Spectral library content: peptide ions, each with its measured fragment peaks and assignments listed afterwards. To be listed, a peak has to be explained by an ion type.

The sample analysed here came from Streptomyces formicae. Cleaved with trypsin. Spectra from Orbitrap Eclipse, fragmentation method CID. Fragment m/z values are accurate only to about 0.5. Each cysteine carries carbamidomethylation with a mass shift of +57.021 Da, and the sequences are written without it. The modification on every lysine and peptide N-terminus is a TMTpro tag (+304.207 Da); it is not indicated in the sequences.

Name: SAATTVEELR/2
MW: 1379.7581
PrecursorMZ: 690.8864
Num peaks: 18
288.2 47 y2
392.3 21 b1
417.2 18 y3
534.3 16 b3
635.3 11 b4
681.9 60 precursor-H2O 2+
718.5 10 b5-H2O
736.4 15 b5
835.4 24 b6
847.4 12 y7
918.5 16 y8
964.6 42 b7
989.5 30 y9
1076.6 10 b8-NH3
1093.6 100 b8
1094.6 15 b8 isotope
1206.6 25 b9
1207.6 10 b9 isotope
Posterior probability: 99%

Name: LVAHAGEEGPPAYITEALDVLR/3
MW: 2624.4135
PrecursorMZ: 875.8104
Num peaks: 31
363.3 23 b4 2+
398.7 18 b5 2+
491.8 44 b7 2+
517.3 12 b2
556.3 49 b8 2+
584.8 59 b9 2+
588.4 40 b3
633.3 44 b10 2+
686.4 15 y6
717.4 41 b12 2+
725.4 30 b4
729.4 100 y13 2+
798.9 34 b13 2+
815.5 12 y7
822.4 26 y15 2+
855.4 18 b14 2+
916.5 41 y8
1006.0 14 b17 2+
1029.6 40 y9
1030.6 15 y9 isotope
1111.6 23 b8
1120.1 17 b19 2+
1168.6 61 b9
1192.6 38 y10
1193.7 20 y10 isotope
1360.7 39 y12
1361.7 17 y12 isotope
1457.8 55 y13
1458.8 35 y13 isotope
1514.8 49 y14
1515.8 28 y14 isotope
Posterior probability: 99%

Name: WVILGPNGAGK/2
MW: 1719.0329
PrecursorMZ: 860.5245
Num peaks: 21
451.4 6 y1
463.2 8 a1
491.4 38 b1
508.4 20 y2
590.4 50 b2
636.4 11 y4
703.5 67 b3
816.6 98 b4
817.5 8 b4 isotope
847.5 33 y6
851.5 12 precursor-H2O 2+
873.6 22 b5
904.5 100 y7
905.6 10 y7 isotope
1017.7 62 y8
1018.6 8 y8 isotope
1130.7 54 y9
1131.6 6 y9 isotope
1212.8 13 b9
1229.8 34 y10
1269.7 7 b10
Posterior probability: 99%

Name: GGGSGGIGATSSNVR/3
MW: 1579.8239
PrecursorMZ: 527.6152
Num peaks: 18
274.2 16 y2
388.2 27 y3
395.7 78 b7 2+
424.2 66 b8 2+
459.9 100 b9 2+
475.2 59 y4
509.6 78 y11 2+
521.6 39 precursor-H2O 3+
562.3 53 y5
563.4 24 y5 isotope
588.3 24 b12-H2O 2+
663.3 55 y6
677.4 86 b6
703.9 28 b14 2+
734.4 21 y7
790.5 30 b7
791.4 73 y8
792.4 21 y8 isotope
Posterior probability: 99%